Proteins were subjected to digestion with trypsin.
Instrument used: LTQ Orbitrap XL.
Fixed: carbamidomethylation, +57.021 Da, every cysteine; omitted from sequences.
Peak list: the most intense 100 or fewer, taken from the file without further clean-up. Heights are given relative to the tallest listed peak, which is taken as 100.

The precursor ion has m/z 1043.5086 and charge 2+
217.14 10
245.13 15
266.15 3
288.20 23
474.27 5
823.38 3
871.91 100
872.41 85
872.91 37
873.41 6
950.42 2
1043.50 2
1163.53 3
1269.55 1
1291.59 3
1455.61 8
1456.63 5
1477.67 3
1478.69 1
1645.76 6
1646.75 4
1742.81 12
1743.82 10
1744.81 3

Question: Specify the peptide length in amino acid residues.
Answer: 18 residues long.

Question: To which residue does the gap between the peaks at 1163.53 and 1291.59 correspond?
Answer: Measured gap 128.06 versus residue mass 128.06: a match to glutamine (Q).

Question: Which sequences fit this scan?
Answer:
#1 MLVPPAWQNVETMDADLR (very high)

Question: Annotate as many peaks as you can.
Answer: 871.91 is y15 2+; 872.41 is y15 2+ M+1; 872.91 is y15 2+ M+2; 288.20 is y2; 245.13 is b2; 1742.81 is y15; 1743.82 is y15 M+1; 217.14 is a2; 873.41 is y15 2+ M+3; 1645.76 is y14; 474.27 is y4; 1646.75 is y14 M+1; 1477.67 is y12; 266.15 is internal-PPA; 1291.59 is y11; 823.38 is y14 2+; 1163.53 is y10; 950.42 is y8; 1043.50 is parent 2+

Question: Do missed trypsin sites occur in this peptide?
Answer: Zero.

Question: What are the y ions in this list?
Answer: y2, y4, y8, y10, y11, y12, y14 and y15.

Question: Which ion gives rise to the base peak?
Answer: At m/z 871.91 the ion is y15 2+, which denotes the last 15 residues (PPAWQNVETMDADLR), charge 2+.

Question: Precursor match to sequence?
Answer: m/z (calc) = 1043.5084; error = +0.2 ppm.